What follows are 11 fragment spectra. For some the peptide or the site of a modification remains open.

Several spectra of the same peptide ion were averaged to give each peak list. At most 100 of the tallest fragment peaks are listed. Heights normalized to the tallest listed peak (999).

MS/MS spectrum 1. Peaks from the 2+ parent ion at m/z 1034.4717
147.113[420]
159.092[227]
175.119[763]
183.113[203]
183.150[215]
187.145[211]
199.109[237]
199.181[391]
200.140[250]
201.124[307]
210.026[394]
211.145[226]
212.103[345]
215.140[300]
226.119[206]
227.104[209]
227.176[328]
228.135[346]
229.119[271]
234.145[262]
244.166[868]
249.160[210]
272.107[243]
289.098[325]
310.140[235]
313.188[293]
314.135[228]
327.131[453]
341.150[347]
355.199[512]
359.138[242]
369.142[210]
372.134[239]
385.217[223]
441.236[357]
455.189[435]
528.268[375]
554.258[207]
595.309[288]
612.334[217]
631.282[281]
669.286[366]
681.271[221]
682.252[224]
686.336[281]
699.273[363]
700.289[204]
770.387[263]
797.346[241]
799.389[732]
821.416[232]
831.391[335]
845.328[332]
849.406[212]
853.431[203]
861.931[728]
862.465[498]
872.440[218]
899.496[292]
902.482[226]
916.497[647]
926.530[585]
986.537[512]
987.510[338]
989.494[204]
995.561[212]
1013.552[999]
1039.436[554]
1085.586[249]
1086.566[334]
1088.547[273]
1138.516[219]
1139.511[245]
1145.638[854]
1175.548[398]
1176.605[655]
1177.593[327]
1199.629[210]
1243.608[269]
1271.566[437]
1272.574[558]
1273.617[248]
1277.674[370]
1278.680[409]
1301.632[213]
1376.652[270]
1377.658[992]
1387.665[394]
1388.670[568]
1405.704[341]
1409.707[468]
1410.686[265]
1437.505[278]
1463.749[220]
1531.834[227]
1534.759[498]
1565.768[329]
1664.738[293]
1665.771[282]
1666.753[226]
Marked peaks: 147.113 [y1 +K] | 244.166 [y2 +P] | 926.530 [y8] | 1013.552 [y9 +S] | 1176.605 [y10 +Y] | 1277.674 [y11 +T] | 1405.704 [y13 +GA] | 1565.768 [y14 +C(cam)] | 355.199 [y3-H2O] | 995.561 [y9-H2O] | 1387.665 [y13-H2O] | 1388.670 [y13-NH3] | 1177.593 [y10 iso1] | 1278.680 [y11 iso1]
ID: NC(cam)EVC(cam)GATYSPTELIEPK
Certainty: 0.90
Also possible: none found
Chemical formula: C87H138N22O32S2; Source protein: Methionine--tRNA ligase (metG, P00959); Taxon: Escherichia coli

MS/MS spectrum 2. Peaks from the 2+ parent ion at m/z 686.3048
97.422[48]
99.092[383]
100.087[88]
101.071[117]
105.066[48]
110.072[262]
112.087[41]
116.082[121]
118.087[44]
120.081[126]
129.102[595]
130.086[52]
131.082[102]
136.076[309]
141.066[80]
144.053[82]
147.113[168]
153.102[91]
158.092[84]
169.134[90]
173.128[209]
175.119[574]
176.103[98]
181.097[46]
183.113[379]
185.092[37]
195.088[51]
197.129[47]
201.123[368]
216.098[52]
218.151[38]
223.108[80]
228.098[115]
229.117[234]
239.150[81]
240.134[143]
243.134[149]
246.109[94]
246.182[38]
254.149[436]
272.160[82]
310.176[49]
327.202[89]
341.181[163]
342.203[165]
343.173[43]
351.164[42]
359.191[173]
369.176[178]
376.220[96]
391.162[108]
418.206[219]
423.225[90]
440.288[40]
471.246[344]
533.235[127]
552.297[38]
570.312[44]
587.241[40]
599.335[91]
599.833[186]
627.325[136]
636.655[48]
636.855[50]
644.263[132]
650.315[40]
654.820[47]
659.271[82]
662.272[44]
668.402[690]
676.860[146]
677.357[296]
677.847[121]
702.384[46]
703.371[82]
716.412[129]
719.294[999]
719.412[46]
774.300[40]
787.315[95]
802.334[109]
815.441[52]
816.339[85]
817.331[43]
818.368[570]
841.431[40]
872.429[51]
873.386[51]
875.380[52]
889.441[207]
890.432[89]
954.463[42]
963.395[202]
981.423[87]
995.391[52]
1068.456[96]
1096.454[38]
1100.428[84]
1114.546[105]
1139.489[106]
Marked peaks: 175.119 [y1 +R] | 418.206 [y3 +NE] | 533.235 [y4 +D] | 662.272 [y5 +E] | 719.294 [y6 +G] | 818.368 [y7 +V] | 981.423 [y8 +Y] | 1139.489 [y10 +AS] | 1068.456 [b10] | 158.092 [y1-NH3] | 644.263 [y5-H2O] | 963.395 [y8-H2O] | 118.087 [a1] | 228.098 [int. SAS-H2O] | 246.109 [int. SAS] | 112.087 [imm. R-NH3] | 136.076 [imm. Y]
ID: L(diox)SASYVGEDNER
Certainty: 0.99
Also possible: none found
Chemical formula: C55H86N16O25; Source protein: Threonine--tRNA ligase (thrS, P0A8M3); Taxon: Escherichia coli

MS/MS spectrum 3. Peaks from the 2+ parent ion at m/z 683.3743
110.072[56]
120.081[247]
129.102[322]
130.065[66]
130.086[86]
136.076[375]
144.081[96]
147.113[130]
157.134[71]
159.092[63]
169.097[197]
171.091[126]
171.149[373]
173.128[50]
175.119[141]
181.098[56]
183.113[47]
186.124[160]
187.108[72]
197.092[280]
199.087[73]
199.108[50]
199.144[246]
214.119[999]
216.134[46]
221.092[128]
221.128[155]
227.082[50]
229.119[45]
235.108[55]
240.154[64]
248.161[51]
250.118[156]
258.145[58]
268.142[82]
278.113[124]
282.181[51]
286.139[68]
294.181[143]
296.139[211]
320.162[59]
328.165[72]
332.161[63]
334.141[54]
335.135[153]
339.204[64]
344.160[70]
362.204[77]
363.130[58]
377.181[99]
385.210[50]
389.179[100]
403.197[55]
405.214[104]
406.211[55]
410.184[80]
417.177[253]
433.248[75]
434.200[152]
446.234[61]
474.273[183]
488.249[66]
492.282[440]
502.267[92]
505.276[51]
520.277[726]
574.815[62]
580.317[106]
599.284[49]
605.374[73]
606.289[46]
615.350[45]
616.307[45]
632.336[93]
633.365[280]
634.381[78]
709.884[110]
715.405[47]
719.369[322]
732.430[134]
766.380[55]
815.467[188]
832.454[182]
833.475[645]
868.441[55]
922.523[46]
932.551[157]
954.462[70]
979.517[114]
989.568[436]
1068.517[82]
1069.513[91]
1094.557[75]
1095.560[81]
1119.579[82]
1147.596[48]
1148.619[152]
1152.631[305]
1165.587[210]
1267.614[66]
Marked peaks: 147.113 [y1 +K] | 294.181 [y2 +F] | 520.277 [y4 +PT(fo)] | 633.365 [y5 +L] | 732.430 [y6 +V] | 833.475 [y7 +T] | 932.551 [y8 +V] | 989.568 [y9 +G] | 1152.631 [y10 +Y] | 214.119 [b2 +VN] | 377.181 [b3 +Y] | 434.200 [b4 +G] | 129.102 [y1-H2O] | 130.086 [y1-NH3] | 405.214 [y3-H2O] | 502.267 [y4-H2O] | 615.350 [y5-H2O] | 815.467 [y7-H2O] | 197.092 [b2-NH3] | 417.177 [b4-NH3] | 616.307 [b6-H2O] | 186.124 [a2] | 406.211 [a4] | 221.092 [int. YG] | 250.118 [int. NY-CO] | 258.145 [int. GVT] | 278.113 [int. NY] | 320.162 [int. YGV] | 335.135 [int. NYG] | 120.081 [imm. F] | 136.076 [imm. Y]
ID: VNYGVTVLPT(fo)FK
Certainty: 0.99
Also possible: none found
Chemical formula: C65H100N14O18; Source protein: Maltose/maltodextrin-binding periplasmic protein (malE, P0AEX9); Taxon: Escherichia coli

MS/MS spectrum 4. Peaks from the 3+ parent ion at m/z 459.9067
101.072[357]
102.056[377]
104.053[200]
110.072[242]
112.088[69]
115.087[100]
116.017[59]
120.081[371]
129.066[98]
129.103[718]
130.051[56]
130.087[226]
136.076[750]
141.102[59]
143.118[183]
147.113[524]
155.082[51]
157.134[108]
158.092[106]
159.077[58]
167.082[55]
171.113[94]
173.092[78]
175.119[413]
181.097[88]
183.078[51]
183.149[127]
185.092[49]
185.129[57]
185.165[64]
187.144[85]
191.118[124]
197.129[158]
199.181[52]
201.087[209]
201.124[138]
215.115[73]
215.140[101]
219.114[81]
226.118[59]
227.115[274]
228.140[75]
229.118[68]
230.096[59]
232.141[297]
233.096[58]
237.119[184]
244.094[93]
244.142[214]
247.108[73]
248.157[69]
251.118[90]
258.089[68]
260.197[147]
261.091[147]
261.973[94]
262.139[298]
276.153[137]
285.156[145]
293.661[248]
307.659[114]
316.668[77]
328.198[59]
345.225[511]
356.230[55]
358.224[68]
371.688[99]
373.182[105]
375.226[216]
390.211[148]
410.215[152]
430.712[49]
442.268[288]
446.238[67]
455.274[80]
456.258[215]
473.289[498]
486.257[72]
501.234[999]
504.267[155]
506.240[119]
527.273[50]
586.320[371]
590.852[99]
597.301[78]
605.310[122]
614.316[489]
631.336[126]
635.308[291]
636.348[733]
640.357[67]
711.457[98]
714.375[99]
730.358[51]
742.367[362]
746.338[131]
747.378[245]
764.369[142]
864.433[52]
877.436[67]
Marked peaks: 175.119 [y1 +R] | 232.141 [y2 +G] | 345.225 [y3 +I] | 473.289 [y4 +Q] | 636.348 [y5 +Y] | 244.142 [b2 +SR] | 501.234 [b4 +PC(cam)] | 251.118 [b4++] | 614.316 [b5 +L] | 307.659 [b5++] | 742.367 [b6 +Q] | 371.688 [b6++] | 158.092 [y1-NH3] | 215.115 [y2-NH3] | 328.198 [y3-NH3] | 455.274 [y4-H2O] | 456.258 [y4-NH3] | 747.378 [y6-NH3] | 227.115 [b2-NH3] | 586.320 [a5] | 714.375 [a6] | 527.273 [int. RPC(cam)L] | 101.072 [imm. Q] | 112.088 [imm. R-NH3] | 136.076 [imm. Y]
ID: SRPC(cam)LQYQIGR
Certainty: 0.99
Also possible: none found
Chemical formula: C58H96N20O17S; Source protein: UvrABC system protein C (uvrC, P0A8G0); Taxon: Escherichia coli

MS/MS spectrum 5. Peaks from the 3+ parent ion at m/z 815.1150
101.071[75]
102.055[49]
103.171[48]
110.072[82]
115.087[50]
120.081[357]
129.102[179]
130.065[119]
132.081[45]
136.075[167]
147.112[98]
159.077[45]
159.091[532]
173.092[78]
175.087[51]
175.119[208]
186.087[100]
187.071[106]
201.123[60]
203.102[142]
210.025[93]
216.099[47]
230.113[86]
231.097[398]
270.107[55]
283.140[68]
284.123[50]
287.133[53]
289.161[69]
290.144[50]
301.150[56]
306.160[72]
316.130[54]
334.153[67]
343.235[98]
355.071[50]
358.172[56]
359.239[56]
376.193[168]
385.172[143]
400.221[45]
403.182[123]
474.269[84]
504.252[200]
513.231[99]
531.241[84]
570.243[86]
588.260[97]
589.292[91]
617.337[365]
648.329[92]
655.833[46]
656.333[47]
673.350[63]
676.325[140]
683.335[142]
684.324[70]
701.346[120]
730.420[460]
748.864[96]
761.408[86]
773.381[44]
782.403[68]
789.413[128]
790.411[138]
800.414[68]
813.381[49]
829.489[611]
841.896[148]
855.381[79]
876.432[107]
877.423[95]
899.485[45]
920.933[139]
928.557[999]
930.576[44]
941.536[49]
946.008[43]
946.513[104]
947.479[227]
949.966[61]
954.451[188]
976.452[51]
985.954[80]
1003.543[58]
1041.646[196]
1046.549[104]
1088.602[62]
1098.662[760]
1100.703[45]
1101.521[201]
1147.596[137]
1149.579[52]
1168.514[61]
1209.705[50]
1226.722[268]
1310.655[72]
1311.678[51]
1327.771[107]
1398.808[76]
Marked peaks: 175.119 [y1 +R] | 289.161 [y3 +GG] | 376.193 [y4 +S] | 504.252 [y5 +Q] | 617.337 [y6 +L] | 730.420 [y7 +I] | 829.489 [y8 +V] | 928.557 [y9 +V] | 1041.646 [y10 +I] | 1098.662 [y11 +G] | 1226.722 [y12 +Q] | 1327.771 [y13 +T] | 1398.808 [y14 +A] | 1209.705 [y12-NH3] | 283.140 [int. ATQ-H2O] | 287.133 [int. TQG] | 301.150 [int. ATQ] | 358.172 [int. ATQG] | 400.221 [int. TQGI] | 403.182 [int. TEAT] | 101.071 [imm. Q] | 102.055 [imm. E] | 120.081 [imm. F]
ID: VFNVAGAK(fo)TEATQGIVVILQSGGR
Certainty: 0.80
Also possible: (fo)-VFNVAGAKTEATQGIVVILQSGGR (confidence 0.15)
Source protein: Chemotaxis protein CheA (cheA, P07363); Taxon: Escherichia coli

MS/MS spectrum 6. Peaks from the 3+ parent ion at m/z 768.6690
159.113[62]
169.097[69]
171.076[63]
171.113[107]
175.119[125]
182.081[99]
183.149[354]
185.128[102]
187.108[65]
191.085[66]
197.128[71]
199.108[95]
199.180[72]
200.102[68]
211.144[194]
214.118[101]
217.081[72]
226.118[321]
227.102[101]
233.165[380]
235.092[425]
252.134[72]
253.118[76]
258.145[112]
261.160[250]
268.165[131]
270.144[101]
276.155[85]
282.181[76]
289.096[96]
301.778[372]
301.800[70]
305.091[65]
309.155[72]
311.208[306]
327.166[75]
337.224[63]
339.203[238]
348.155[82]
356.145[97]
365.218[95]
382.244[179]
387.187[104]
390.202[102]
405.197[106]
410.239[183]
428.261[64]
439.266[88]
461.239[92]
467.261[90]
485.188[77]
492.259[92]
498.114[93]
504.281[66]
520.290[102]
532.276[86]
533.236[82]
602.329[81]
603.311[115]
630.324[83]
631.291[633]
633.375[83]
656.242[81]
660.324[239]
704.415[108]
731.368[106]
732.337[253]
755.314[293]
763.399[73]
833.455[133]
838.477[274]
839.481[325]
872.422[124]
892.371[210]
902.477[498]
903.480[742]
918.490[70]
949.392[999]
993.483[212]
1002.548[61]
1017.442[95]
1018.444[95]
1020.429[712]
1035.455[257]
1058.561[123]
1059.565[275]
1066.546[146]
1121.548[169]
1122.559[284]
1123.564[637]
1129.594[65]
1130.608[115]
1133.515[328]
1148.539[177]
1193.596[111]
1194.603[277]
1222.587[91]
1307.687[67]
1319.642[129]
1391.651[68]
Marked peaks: 276.155 [y2 +EK] | 405.197 [y3 +E] | 631.291 [y5 +PE] | 732.337 [y6 +T] | 892.371 [y7 +C(cam)] | 949.392 [y8 +G] | 1020.429 [y9 +A] | 1133.515 [y10 +L] | 261.160 [b2 +LF] | 390.202 [b3 +E] | 461.239 [b4 +A] | 532.276 [b5 +A] | 603.311 [b6 +A] | 731.368 [b7 +Q] | 258.145 [y2-H2O] | 387.187 [y3-H2O] | 233.165 [a2] | 504.281 [a5] | 214.118 [int. AAA] | 289.096 [int. AGC(cam)] | 348.155 [int. FEA] | 356.145 [int. PEE] | 485.188 [int. PEEE]
ID: LFEAAAQCS(ph)GILAGC(cam)TPEEEK
Certainty: 0.99
Also possible: none found
Chemical formula: C94H151N24O37PS2; Source protein: Octaprenyl diphosphate synthase (ispB, P0AD57); Taxon: Escherichia coli

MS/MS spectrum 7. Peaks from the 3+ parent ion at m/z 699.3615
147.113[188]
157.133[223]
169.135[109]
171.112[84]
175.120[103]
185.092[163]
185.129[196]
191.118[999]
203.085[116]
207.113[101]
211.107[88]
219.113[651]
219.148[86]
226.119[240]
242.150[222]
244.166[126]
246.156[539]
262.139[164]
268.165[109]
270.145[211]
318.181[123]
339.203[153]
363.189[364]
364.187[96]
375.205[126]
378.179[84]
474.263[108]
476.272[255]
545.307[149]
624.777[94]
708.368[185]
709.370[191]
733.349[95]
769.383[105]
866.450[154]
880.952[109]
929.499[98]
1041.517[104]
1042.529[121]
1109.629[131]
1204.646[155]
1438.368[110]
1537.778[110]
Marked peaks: 147.113 [y1 +K] | 262.139 [y2 +D] | 363.189 [y3 +T] | 476.272 [y4 +I] | 769.383 [y13++] | 219.113 [b2 +AF] | 318.181 [b3 +V] | 880.952 [y15-H2O++] | 191.118 [a2] | 157.133 [int. LA-CO] | 185.129 [int. LA] | 242.150 [int. QL] | 375.205 [int. FVQ] | 364.187 [y3 iso1]
ID: AFVQLADF(deam)SHINYIITDK
Certainty: 0.90
Also possible: none found
Chemical formula: C98H146N22O29; Source protein: Uncharacterized HTH-type transcriptional regulator YdjF (ydjF, P77721); Taxon: Escherichia coli

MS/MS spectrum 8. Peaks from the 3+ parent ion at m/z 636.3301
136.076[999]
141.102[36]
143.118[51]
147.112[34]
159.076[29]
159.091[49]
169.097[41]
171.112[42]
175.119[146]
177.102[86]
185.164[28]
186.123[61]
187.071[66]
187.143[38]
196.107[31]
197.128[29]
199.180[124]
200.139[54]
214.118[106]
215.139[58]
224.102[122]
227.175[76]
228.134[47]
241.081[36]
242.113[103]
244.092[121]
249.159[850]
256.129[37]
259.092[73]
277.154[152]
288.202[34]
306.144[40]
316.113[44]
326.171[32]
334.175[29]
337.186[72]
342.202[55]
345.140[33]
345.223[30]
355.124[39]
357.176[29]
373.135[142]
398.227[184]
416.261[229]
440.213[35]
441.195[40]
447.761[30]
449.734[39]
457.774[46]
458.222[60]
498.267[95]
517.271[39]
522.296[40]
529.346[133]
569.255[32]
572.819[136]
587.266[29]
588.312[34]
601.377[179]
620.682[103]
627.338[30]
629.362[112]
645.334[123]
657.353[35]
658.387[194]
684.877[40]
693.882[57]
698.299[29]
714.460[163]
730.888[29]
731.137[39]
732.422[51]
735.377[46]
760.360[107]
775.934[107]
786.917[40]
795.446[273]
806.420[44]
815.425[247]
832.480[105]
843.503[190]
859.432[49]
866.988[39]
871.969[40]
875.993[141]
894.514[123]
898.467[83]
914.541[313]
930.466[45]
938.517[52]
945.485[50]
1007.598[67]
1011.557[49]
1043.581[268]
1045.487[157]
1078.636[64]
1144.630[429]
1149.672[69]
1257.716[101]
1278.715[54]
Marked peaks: 175.119 [y1 +R] | 288.202 [y2 +L] | 416.261 [y4 +GA] | 277.154 [b2 +YL] | 334.175 [b3 +G] | 1045.487 [b10-H2O] | 249.159 [a2] | 228.134 [int. LGG] | 244.092 [int. GGE] | 316.113 [int. GEE] | 357.176 [int. LGGE] | 373.135 [int. GGEE] | 136.076 [imm. Y]
ID: YLGGEELTEAEIK(cm)GALR
Certainty: 0.85
Also possible: another sequence or form (confidence 0.15)
Chemical formula: C83H135N21O30; Source protein: Elongation factor G (fusA, P0A6M8); Taxon: Escherichia coli

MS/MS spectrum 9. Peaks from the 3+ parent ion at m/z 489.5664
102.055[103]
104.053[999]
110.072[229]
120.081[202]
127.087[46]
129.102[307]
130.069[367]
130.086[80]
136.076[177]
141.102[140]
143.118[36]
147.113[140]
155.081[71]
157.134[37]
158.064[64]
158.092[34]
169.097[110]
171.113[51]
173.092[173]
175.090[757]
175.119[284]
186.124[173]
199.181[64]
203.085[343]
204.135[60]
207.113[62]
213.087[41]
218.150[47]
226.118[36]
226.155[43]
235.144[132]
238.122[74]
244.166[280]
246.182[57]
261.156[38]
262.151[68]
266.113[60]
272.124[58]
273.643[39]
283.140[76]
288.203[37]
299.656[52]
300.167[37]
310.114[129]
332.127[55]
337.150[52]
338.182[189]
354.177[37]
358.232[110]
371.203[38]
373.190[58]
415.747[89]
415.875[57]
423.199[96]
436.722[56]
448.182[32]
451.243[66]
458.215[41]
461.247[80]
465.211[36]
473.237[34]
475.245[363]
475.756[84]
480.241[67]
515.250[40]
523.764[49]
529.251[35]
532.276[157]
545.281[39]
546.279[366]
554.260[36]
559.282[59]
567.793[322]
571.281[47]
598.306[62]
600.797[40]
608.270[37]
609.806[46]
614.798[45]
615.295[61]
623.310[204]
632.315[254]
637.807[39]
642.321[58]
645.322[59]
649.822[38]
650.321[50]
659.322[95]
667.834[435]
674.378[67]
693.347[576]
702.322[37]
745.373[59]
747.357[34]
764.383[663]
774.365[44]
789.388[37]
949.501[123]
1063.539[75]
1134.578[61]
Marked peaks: 175.119 [y1 +R] | 338.182 [y2 +Y] | 475.245 [y3 +H] | 238.122 [y3++] | 546.279 [y4 +A] | 273.643 [y4++] | 693.347 [y5 +F] | 764.383 [y6 +A] | 203.085 [b2 +MA] | 332.127 [b3 +E] | 158.092 [y1-NH3] | 458.215 [y3-NH3] | 529.251 [y4-NH3] | 747.357 [y6-NH3] | 659.322 [y11-H2O++] | 175.090 [a2] | 272.124 [int. AEA] | 102.055 [imm. E] | 104.053 [imm. M] | 110.072 [imm. H] | 120.081 [imm. F] | 136.076 [imm. Y]
ID: MAEANK(cm)AFAHYR
Certainty: 0.99
Also possible: none found
Chemical formula: C64H95N19O19S; Source protein: Small ribosomal subunit protein uS7 (rpsG, P02359); Taxon: Escherichia coli

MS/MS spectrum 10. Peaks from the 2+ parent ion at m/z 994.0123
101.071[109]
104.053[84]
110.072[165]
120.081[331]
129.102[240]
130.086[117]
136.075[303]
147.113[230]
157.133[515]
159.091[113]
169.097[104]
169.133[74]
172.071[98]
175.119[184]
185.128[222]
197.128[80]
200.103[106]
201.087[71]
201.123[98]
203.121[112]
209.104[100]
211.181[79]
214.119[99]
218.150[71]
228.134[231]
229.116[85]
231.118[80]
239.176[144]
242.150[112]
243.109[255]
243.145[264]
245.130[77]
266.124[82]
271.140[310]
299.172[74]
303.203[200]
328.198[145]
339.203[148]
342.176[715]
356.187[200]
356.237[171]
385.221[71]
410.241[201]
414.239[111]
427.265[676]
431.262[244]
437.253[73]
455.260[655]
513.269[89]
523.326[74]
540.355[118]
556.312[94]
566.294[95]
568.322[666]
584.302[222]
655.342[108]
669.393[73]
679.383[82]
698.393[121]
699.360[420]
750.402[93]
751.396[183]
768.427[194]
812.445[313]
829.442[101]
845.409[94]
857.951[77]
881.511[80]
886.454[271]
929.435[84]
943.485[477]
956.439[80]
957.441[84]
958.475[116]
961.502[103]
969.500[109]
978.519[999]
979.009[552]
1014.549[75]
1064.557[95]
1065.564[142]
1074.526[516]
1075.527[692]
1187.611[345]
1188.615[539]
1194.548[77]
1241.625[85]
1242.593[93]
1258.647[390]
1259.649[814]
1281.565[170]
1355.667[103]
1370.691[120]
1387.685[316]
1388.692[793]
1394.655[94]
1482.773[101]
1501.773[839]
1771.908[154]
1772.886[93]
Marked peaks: 147.113 [y1 +K] | 303.203 [y3 +GV] | 431.262 [y4 +Q] | 568.322 [y5 +H] | 699.360 [y6 +M] | 812.445 [y7 +L] | 185.128 [b2 +AI] | 242.150 [b3 +G] | 299.172 [b4 +G] | 455.260 [b6 +GV] | 768.427 [b9 +LEA] | 881.511 [b10 +L] | 129.102 [y1-H2O] | 130.086 [y1-NH3] | 414.239 [y4-NH3] | 1355.667 [y12-CH4SO] | 437.253 [b6-H2O] | 679.383 [b8-H2O] | 157.133 [a2] | 427.265 [a6] | 172.071 [int. GGG] | 214.119 [int. GGV] | 228.134 [int. IGG] | 271.140 [int. GGGV] | 101.071 [imm. Q] | 104.053 [imm. M] | 110.072 [imm. H]
ID: AIGGGVLEALM(ox)M(ox)LMHQGVK
Certainty: 0.95
Also possible: none found
Chemical formula: C85H147N23O25S3; Source protein: Uncharacterized protein YqeB (yqeB, Q46808); Taxon: Escherichia coli

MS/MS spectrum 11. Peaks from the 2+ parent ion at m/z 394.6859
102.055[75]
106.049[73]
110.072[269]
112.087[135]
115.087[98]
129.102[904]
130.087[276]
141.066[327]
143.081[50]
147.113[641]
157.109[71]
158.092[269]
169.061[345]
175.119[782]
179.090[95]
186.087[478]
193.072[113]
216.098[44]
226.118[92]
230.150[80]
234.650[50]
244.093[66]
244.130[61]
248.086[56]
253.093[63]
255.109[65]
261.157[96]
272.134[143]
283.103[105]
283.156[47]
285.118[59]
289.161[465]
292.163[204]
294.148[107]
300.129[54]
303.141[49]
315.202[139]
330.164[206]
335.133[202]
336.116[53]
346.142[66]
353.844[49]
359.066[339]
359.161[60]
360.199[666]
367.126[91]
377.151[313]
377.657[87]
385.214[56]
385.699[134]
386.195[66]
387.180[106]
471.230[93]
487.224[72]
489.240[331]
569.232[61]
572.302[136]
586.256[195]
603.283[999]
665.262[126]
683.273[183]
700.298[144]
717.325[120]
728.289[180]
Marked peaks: 175.119 [y1 +R] | 289.161 [y2 +N] | 360.199 [y3 +A] | 489.240 [y4 +E] | 603.283 [y5 +N] | 717.325 [y6 +N] | 186.087 [b2 +AN] | 300.129 [b3 +N] | 157.109 [y1-H2O] | 471.230 [y4-H2O] | 586.256 [y5-NH3] | 700.298 [y6-NH3] | 169.061 [b2-NH3] | 283.103 [b3-NH3] | 158.092 [a2] | 272.134 [a3] | 216.098 [int. NE-CO] | 244.093 [int. NE] | 102.055 [imm. E] | 112.087 [imm. R-NH3]
ID: ANNEANR
Certainty: 0.99
Also possible: none found
Chemical formula: C29H49N13O13; Source protein: Uncharacterized protein YdhJ (ydhJ, P76185); Taxon: Escherichia coli

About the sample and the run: The sample was sourced from Escherichia coli. The technique used to fragment the peptides was HCD.